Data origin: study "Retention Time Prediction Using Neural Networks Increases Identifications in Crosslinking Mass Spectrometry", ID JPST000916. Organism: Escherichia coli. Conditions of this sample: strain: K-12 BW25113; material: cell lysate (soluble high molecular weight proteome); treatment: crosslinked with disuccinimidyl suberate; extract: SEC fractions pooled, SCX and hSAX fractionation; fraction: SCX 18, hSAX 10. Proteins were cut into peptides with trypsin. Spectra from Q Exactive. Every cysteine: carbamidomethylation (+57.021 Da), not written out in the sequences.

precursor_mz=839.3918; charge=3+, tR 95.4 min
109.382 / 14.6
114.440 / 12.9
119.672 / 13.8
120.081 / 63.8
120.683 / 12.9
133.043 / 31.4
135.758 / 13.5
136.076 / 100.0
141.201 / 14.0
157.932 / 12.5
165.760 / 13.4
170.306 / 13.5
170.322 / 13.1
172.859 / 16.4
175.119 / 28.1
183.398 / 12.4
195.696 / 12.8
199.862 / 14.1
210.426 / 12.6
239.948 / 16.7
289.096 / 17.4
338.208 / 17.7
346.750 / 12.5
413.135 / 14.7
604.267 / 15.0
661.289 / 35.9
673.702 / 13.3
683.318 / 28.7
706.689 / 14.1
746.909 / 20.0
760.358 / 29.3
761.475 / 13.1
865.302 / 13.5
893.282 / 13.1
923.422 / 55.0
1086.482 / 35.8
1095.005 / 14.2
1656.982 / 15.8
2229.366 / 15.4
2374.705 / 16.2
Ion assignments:
175.119	y(1) +R
604.267	y(5)
661.289	y(6) +G
760.358	y(7) +V
923.422	y(8) +Y
1086.482	y(9) +Y
338.208	b(3) +[Gln->pyro-Glu]-QLL
683.318	b(6) +CQG
289.096	int. CQ
120.081	imm F
133.043	imm C(cam)
136.076	imm Y
Interpretation: [Gln->pyro-Glu]-QLLCQGMVLADAFYYVGENGER
Match confidence: 90%
Lower-ranked matches: none found
Bond coverage: 8 of 21 | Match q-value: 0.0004 | Taxon: Escherichia coli | Precursor neutral mass: 2515.154 Da | Order not fixed by the main ion series: Q1-L3, C4-G6, M7-F13, E18-E21